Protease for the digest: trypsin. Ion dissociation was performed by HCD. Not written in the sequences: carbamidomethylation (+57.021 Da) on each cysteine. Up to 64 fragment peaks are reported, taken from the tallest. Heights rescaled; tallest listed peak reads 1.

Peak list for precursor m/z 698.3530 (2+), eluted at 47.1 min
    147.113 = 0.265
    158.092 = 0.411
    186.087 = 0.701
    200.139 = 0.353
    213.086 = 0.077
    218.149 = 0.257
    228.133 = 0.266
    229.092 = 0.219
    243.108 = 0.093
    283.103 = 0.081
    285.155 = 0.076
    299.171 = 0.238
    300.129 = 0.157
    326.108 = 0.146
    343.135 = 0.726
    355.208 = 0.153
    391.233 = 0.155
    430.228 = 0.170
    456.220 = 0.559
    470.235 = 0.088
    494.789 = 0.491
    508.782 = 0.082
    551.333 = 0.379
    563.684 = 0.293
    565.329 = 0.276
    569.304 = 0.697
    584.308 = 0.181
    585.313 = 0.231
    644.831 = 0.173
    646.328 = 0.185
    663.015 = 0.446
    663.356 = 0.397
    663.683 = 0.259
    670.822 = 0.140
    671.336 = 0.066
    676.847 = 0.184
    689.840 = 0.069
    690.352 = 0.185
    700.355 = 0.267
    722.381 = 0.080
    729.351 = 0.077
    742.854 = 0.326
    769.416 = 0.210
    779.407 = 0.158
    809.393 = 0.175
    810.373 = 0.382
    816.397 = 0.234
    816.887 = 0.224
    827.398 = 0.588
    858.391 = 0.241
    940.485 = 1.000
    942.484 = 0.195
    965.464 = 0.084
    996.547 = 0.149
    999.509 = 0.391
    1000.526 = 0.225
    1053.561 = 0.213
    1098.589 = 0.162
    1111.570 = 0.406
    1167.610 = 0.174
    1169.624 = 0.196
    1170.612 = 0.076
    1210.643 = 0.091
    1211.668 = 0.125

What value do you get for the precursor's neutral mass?
Neutral mass: 1394.691 Da; formula: (m/z − 1.00728) × 2.

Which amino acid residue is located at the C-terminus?
Residue: lysine (K).

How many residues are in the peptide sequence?
Residues: 12.

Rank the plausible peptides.
* (+43.01)-GQNLLQTQDHAK: 99%

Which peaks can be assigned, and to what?
* 147.113 = y1+
* 218.149 = y2+
* 355.208 = y3+
* 470.235 = y4+
* 827.398 = y7+
* 940.485 = y8+
* 1053.561 = y9+
* 1167.610 = y10+
* 584.308 = y10++
* 229.092 = b2+
* 343.135 = b3+
* 456.220 = b4+
* 569.304 = b5+
* 200.139 = y2-H2O+
* 809.393 = y7-H2O+
* 810.373 = y7-NH3+
* 326.108 = b3-NH3+
* 689.840 = prec-NH3++

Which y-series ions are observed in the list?
y1, y2, y3, y4, y7, y8, y9 and y10.

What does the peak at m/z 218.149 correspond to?
That peak, m/z 218.149, is y2+: the last 2 residues (AK), charge 1+.

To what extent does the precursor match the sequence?
Expected m/z 698.3524; deviation +0.9 ppm.

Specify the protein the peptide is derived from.
Proliferation marker protein Ki-67 (MKI67, P46013), residues 982 to 993.